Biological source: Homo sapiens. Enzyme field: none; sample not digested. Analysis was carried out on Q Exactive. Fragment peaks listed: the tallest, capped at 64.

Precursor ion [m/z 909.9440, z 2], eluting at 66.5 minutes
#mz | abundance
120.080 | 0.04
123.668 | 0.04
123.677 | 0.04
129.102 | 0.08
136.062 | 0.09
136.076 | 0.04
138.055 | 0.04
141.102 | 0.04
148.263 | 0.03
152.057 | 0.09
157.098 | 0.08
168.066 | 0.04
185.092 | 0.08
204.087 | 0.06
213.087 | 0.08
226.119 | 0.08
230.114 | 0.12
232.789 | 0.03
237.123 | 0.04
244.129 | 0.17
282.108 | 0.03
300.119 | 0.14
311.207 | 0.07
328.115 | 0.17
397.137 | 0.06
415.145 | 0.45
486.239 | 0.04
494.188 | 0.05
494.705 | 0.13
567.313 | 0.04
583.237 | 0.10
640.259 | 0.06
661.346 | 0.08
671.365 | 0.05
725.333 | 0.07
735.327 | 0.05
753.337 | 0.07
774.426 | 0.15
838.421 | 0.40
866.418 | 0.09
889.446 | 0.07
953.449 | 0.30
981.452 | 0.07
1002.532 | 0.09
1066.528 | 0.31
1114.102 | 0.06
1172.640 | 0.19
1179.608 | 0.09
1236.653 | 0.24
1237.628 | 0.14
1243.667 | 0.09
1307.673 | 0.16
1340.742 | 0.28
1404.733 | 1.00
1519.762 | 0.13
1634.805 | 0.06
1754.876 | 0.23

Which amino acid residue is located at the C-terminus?
Alanine, symbol A.

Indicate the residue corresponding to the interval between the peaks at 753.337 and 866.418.
Observed difference: 113.081. Matching residue: leucine or isoleucine (L/I). Residue mass: 113.084.

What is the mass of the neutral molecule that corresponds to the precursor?
That works out to 1817.873 Da: (m/z − 1.00728) × 2.

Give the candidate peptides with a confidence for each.
SPDDPAGLLDLRQGM[Oxidation]FA (very high)

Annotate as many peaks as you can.
| m/z | ion |
|---|---|
| 237.123 | y2 |
| 725.333 | y6 |
| 838.421 | y7 |
| 953.449 | y8 |
| 1066.528 | y9 |
| 1179.608 | y10 |
| 1236.653 | y11 |
| 1307.673 | y12 |
| 1404.733 | y13 |
| 1519.762 | y14 |
| 1634.805 | y15 |
| 185.092 | b2 |
| 300.119 | b3 |
| 415.145 | b4 |
| 583.237 | b6 |
| 640.259 | b7 |
| 753.337 | b8 |
| 866.418 | b9 |
| 981.452 | b10 |
| 774.426 | y7-64 |
| 889.446 | y8-64 |
| 1002.532 | y9-64 |
| 1172.640 | y11-64 |
| 282.108 | b3-18 |
| 397.137 | b4-18 |
| 494.188 | b5-18 |
| 735.327 | b8-18 |
| 157.098 | a2 |
| 213.087 | int PD |
| 226.119 | int PAG |
| 328.115 | int PDD |
| 567.313 | int PAGLLD |
| 120.080 | imm(F) |

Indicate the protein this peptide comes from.
Tumor necrosis factor ligand superfamily member 9 (TNFSF9, P41273), residues 77 to 93.